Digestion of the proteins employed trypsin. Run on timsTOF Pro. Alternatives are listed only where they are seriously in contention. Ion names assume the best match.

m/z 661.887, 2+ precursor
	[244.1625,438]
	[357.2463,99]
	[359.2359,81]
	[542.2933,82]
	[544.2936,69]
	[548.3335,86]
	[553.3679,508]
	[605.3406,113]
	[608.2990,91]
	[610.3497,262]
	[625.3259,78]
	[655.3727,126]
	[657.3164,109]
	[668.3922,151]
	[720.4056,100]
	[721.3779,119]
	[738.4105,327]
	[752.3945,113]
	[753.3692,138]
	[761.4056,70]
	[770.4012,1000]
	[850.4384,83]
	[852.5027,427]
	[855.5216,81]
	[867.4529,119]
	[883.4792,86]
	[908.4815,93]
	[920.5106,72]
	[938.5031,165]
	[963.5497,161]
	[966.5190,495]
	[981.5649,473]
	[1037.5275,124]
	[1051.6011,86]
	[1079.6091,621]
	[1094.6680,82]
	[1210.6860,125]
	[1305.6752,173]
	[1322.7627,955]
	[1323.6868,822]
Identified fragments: 244.1625: y_2+ +PK | 357.2463: y_3+ +I | 553.3679: y_5+ +PV | 668.3922: y_6+ +D | 981.5649: y_9+ +QGK | 605.3406: y_11++ +DI | 655.3727: b_6+ | 770.4012: b_7+ +D | 867.4529: b_8+ +P | 966.5190: b_9+ +V | 1079.6091: b_10+ +I | 963.5497: y_9-H2O+ | 752.3945: b_7-H2O+ | 753.3692: b_7-NH3+ | 1051.6011: a_10+ | 1322.7627: p+
Suggested sequence: LDIQGKDPVIPK [very high]
Mods: none; Elemental formula: C60H103N15O18; Calculated mass: 1321.7606 Da; Bonds covered: 7 of 11; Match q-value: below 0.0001; Protein: Haptoglobin (A0A8C9XUZ7); Measured neutral mass: 1321.759 Da; Order not shown by the fragments: D2-I3, Q4-K6, P11-K12